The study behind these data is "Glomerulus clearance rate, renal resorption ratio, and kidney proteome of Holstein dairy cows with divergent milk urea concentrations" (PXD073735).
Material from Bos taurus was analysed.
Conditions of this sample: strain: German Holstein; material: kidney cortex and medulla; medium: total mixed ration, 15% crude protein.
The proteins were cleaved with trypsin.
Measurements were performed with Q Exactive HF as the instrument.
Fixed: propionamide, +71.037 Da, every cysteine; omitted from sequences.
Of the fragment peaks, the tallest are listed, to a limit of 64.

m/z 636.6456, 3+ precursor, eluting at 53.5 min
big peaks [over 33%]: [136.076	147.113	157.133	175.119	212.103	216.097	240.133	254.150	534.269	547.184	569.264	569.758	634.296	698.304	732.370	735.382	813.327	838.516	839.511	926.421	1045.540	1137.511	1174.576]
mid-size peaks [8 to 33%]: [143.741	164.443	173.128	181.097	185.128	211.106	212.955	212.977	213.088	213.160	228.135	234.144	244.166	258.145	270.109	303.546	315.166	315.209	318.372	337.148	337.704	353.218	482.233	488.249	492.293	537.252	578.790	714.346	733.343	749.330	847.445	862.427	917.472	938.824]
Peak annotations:
147.113	y1
234.144	y2
482.233	y4
698.304	y6
813.327	y7
926.421	y8
1137.511	y10
569.264	y10^2
185.128	b2
749.330	y7-CH4SO
254.150	b3-H2O
353.218	b4-H2O
157.133	a2
244.166	a3
240.133	internal ASV-H2O
258.145	internal ASV
Sequence: LASVLGTEPNLDSEM[Oxidation]TSK, probability 0.90
Modifications: oxidation on M15
Formula: C79H134N20O32S
Calculated mass: 1906.9194 Da
Bond coverage: 8 of 17
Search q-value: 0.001
Source protein: Dipeptidyl peptidase 3 (DPP3, A0AAA9T7D8)
Organism: Bos taurus
Precursor neutral mass: 1906.915 Da